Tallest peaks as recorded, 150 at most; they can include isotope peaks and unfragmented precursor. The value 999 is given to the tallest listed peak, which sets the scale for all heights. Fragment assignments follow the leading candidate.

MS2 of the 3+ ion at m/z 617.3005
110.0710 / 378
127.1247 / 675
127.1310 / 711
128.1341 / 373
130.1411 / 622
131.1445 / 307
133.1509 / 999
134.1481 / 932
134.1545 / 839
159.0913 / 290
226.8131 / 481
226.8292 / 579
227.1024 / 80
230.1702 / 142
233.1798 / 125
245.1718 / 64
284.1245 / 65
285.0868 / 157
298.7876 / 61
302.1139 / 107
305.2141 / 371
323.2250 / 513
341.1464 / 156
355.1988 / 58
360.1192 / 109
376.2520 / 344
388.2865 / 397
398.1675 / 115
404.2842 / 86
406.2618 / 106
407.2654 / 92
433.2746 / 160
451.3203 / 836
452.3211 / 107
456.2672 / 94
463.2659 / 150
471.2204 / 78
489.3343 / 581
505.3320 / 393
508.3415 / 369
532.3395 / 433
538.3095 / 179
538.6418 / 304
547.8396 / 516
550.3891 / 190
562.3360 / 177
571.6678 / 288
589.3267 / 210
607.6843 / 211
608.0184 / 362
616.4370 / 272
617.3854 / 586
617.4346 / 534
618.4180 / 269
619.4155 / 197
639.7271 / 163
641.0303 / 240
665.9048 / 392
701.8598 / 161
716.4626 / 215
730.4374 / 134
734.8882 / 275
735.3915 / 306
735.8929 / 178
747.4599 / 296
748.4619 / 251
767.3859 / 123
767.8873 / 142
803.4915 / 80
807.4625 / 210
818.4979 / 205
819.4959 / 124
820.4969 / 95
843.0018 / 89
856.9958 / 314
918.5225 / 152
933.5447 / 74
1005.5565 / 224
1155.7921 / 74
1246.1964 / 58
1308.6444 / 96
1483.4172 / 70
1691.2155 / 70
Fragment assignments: b(1) +[TMTpro]-A 376.2520 | b(2) +L 489.3343 | b(4) +QV 716.4626 | b(5) +S 803.4915 | b(6) +D 918.5225 | b(7) +S 1005.5565 | immonium W 159.0913 | tag ion 305.2141 | tag reporter 127.1247 | tag reporter 127.1310 | tag reporter 128.1341 | tag reporter 130.1411 | tag reporter 131.1445 | tag reporter 133.1509 | tag reporter 134.1481 | tag reporter 134.1545
Sequences that fit:
  [TMTpro]-ALQVSDSPENGAWDG	fairly high
Monoisotopic mass: 1848.8815 Da; Intensity explained: 34%; From protein: Transglycosylase SLT domain-containing protein (Bd1220, Q6MNM6); Position in protein: 251-265

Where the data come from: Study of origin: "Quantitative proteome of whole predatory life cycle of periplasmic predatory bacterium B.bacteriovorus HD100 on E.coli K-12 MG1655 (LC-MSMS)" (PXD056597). Species sampled: Bdellovibrio bacteriovorus HD100. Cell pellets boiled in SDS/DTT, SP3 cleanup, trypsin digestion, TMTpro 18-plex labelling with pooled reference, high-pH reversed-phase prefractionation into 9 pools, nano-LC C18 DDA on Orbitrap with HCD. Recorded for this sample: strain: HD100 and K-12 MG1655; material: cell pellet; genotype: wild type; medium: Ca/HEPES buffer. Cleaved with trypsin. Mass spectrometer used: Orbitrap Fusion Lumos.